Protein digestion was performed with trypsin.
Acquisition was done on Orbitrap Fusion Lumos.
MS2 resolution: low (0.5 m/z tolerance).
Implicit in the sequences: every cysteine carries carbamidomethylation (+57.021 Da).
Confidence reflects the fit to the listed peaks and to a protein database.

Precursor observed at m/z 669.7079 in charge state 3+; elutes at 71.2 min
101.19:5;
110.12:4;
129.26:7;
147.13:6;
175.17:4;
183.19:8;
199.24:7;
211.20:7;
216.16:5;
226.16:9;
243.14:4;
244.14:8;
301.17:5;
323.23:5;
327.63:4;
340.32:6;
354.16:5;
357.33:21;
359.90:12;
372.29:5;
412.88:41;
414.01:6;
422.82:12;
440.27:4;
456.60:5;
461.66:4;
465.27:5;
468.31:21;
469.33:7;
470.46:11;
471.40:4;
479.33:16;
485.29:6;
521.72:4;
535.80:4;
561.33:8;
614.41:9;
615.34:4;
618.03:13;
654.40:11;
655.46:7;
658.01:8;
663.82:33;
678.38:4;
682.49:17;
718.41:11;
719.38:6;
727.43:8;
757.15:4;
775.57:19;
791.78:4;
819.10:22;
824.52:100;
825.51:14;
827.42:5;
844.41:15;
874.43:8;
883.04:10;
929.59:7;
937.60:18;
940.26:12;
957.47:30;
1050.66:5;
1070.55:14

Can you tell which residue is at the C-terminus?
Lysine (K)

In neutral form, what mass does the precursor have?
From (m/z − 1.00728) × 3 we get 2006.102 Da.

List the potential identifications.
NEQDKTQLIIPLEQPLK
Chance of being right: 0.99

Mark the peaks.
147.13 -> y1, 216.16 -> a2, 226.16 -> b2-H2O, 244.14 -> b2, 340.32 -> y3-NH3, 354.16 -> b3-H2O, 357.33 -> y3, 372.29 -> b3, 412.88 -> y7++, 422.82 -> b7++, 468.31 -> y4-NH3, 470.46 -> b8-H2O++, 479.33 -> b8++, 485.29 -> y4, 535.80 -> b9++, 614.41 -> y5, 663.82 -> parent-H2O+++, 727.43 -> y6, 824.52 -> y7, 825.51 -> y7 13C, 827.42 -> b7-NH3, 844.41 -> b7, 937.60 -> y8, 957.47 -> b8, 1050.66 -> y9, 1070.55 -> b9

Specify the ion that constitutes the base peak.
The peak at m/z 824.52 comes from y7, that is, the last 7 residues (PLEQPLK), charge 1+.

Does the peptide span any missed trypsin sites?
1, namely after K5.